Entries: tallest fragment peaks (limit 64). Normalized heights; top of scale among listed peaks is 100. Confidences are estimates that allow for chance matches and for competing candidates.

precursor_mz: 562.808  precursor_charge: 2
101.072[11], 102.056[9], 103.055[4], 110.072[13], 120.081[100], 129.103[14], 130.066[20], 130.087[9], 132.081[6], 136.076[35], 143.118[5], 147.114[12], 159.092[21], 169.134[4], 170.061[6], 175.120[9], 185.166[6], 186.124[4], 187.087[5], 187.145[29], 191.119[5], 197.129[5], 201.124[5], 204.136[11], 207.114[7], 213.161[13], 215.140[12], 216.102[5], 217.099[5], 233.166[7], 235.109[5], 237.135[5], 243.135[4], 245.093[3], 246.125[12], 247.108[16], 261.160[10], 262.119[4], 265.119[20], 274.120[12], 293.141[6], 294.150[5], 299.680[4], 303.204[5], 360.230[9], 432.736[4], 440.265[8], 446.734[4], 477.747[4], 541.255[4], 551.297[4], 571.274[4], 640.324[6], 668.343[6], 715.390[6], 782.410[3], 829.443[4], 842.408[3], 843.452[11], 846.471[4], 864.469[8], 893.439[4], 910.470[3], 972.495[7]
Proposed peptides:
  TLQLDFLM(ox)K: 55%
Observed mass: 1123.601 Da
Annotated peaks:
101.072[11] (immonium Q), 102.056[9] (n/a), 103.055[4] (n/a), 110.072[13] (n/a), 120.081[100] (immonium F), 129.103[14] (y1-H2O+), 130.066[20] (n/a), 130.087[9] (y1-NH3+), 132.081[6] (n/a), 136.076[35] (n/a), 143.118[5] (n/a), 147.114[12] (y1+), 159.092[21] (n/a), 169.134[4] (n/a), 170.061[6] (n/a), 175.120[9] (n/a), 185.166[6] (n/a), 186.124[4] (n/a), 187.087[5] (n/a), 187.145[29] (a2+), 191.119[5] (n/a), 197.129[5] (b2-H2O+), 201.124[5] (n/a), 204.136[11] (n/a), 207.114[7] (n/a), 213.161[13] (n/a), 215.140[12] (b2+), 216.102[5] (n/a), 217.099[5] (n/a), 233.166[7] (n/a), 235.109[5] (n/a), 237.135[5] (n/a), 243.135[4] (n/a), 245.093[3] (n/a), 246.125[12] (n/a), 247.108[16] (n/a), 261.160[10] (n/a), 262.119[4] (n/a), 265.119[20] (n/a), 274.120[12] (n/a), 293.141[6] (n/a), 294.150[5] (y2+), 299.680[4] (n/a), 303.204[5] (n/a), 360.230[9] (n/a), 432.736[4] (n/a), 440.265[8] (n/a), 446.734[4] (y7-H2O++), 477.747[4] (n/a), 541.255[4] (n/a), 551.297[4] (n/a), 571.274[4] (n/a), 640.324[6] (n/a), 668.343[6] (n/a), 715.390[6] (n/a), 782.410[3] (y6+), 829.443[4] (n/a), 842.408[3] (n/a), 843.452[11] (n/a), 846.471[4] (y7-CH4SO+), 864.469[8] (n/a), 893.439[4] (n/a), 910.470[3] (y7+), 972.495[7] (n/a)

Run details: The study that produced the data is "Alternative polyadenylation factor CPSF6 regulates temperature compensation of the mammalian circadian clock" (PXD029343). Derived from Homo sapiens. Experimental condition: strain: U-2 OS; material: cells. Digestion enzyme: trypsin. The mass spectrometer used was Q Exactive HF, with HCD as the fragmentation method.